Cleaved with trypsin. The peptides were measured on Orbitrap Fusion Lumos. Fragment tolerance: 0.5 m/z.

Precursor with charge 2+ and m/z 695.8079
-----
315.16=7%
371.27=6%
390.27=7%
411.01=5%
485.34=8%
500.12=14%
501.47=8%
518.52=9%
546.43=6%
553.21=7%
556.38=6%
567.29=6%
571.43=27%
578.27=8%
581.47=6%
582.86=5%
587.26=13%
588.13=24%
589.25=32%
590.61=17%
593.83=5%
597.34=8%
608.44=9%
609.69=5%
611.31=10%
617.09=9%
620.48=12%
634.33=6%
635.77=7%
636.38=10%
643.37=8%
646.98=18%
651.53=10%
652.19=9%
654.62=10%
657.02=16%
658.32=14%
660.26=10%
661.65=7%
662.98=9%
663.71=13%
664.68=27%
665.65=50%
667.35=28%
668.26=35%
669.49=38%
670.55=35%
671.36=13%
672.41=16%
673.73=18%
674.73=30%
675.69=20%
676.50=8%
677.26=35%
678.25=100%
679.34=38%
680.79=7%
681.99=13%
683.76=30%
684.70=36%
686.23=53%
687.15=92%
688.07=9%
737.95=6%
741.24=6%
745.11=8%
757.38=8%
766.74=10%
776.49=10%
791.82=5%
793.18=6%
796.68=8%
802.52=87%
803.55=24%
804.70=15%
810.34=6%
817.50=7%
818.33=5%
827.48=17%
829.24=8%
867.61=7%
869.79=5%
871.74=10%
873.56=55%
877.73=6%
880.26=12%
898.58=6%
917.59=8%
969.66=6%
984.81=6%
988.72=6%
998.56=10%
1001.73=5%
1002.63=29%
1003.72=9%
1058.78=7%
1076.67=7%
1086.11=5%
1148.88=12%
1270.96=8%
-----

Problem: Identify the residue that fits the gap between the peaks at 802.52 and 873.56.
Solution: The observed gap, 71.04, agrees with the residue mass of alanine (A), 71.04.

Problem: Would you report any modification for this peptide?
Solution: None.

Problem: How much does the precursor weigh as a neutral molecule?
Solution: 1389.601 Da, found by subtracting 1.00728 from the m/z and multiplying the difference by 2.

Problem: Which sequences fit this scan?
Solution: DTTAEAPDEASQR (confident)

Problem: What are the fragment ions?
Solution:
  687.15 prec-H2O²⁺
  802.52 y7
  873.56 y8
  589.25 b6
  1002.63 y9
  571.43 b6-H2O
  588.13 y11²⁺
  803.55 y7 M+1
  590.61 y5
  1003.72 y9 M+1
  518.52 b5
  390.27 y3
  371.27 b4-H2O
  1001.73 b10

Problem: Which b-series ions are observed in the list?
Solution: b5, b6 and b10.

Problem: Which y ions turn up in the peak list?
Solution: y3, y5, y7, y8, y9 and y11.